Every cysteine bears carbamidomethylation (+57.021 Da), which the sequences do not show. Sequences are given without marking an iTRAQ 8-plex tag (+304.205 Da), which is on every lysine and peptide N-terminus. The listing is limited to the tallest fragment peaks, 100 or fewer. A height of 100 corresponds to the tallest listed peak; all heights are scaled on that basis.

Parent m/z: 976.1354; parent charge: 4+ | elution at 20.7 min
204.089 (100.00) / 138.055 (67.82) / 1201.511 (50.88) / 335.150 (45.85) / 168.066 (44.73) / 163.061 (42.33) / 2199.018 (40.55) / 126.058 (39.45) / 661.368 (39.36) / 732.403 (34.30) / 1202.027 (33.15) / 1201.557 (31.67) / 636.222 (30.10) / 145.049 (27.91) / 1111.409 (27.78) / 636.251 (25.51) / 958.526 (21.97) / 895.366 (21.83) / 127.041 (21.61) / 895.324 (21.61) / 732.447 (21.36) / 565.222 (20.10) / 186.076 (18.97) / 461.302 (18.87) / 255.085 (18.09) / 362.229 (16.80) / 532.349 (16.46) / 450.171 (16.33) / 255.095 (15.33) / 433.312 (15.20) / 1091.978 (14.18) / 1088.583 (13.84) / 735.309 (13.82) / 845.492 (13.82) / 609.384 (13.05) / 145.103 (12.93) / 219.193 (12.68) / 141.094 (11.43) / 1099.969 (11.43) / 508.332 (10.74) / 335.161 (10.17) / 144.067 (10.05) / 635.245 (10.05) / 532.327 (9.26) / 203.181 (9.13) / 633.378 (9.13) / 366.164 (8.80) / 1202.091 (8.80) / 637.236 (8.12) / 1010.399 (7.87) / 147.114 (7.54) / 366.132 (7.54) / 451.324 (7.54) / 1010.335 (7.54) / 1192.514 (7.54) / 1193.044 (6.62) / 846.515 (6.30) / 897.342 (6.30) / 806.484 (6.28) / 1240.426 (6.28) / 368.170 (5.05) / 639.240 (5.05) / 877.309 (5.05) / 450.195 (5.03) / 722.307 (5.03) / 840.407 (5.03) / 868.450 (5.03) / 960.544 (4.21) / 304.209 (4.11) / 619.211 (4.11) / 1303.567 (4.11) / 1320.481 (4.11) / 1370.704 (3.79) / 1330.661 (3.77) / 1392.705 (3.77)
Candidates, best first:
1) GVAEALNETDCVADDCR with an N-glycan of about 1703 Da, composition not settled [0.90]
Neutral mass: 3900.512 Da
Marked peaks: 138.055 [HexNAc fragment oxonium]; 144.067 [HexNAc fragment oxonium]; 168.066 [HexNAc-2H2O oxonium]; 186.076 [HexNAc-H2O oxonium]; 204.089 [HexNAc oxonium]; 335.150 [y2]; 362.229 [b1]; 433.312 [a2]; 450.171 [y3]; 461.302 [b2]; 532.349 [b3]; 619.211 [y5-NH3]; 636.251 [y5]; 735.309 [y6]; 845.492 [b6]; 895.324 [y7]; 1088.583 [b8]; 1111.409 [y9]; 1201.557 [Y1²⁺]; 2199.018 [Y0]

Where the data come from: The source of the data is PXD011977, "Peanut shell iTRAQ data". The sample derives from Arachis hypogaea. Sample conditions: run type: fraction series; material: shell; extract: high-pH reversed-phase peptide fraction; itraq channels: mixed treatment conditions. Peptides were produced with trypsin as the protease. Spectra were acquired on TripleTOF 5600.